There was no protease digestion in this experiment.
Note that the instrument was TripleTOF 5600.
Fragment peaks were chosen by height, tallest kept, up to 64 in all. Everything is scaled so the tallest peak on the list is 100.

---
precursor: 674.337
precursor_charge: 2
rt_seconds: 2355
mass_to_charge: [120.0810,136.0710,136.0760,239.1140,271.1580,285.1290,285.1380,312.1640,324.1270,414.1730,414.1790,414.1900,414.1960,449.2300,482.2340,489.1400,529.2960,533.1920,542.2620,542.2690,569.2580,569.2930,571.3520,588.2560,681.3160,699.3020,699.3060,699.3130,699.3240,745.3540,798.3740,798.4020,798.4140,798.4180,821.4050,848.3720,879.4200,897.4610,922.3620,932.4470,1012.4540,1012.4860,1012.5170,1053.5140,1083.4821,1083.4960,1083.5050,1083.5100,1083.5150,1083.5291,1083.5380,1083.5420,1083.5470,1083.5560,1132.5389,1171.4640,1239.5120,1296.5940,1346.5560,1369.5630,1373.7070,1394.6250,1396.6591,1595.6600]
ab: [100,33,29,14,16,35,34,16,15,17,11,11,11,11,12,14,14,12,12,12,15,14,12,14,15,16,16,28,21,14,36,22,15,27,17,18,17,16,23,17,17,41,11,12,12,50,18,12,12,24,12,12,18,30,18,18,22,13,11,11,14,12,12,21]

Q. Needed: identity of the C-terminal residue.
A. V = valine.

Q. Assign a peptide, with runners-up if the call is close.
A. FHELGDVVDAFV
Probability: 99%

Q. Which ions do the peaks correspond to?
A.
120.08	immonium F
285.14	b2+
414.18	b3+
449.23	b8++
542.26	b10++
681.32	b6-H2O+
699.31	b6+
798.37	b7+
821.41	y8+
879.42	b8-H2O+
897.46	b8+
1012.49	b9+
1083.51	b10+

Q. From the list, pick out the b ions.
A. b2, b3, b6, b7, b8, b9 and b10.

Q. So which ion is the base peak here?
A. Peak m/z 120.0810 -> immonium F: the immonium ion of phenylalanine.

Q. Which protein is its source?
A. Beta-1,4-mannosyl-glycoprotein 4-beta-N-acetylglucosaminyltransferase (MGAT3, Q09327), residues 225 to 236.

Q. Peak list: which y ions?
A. y8.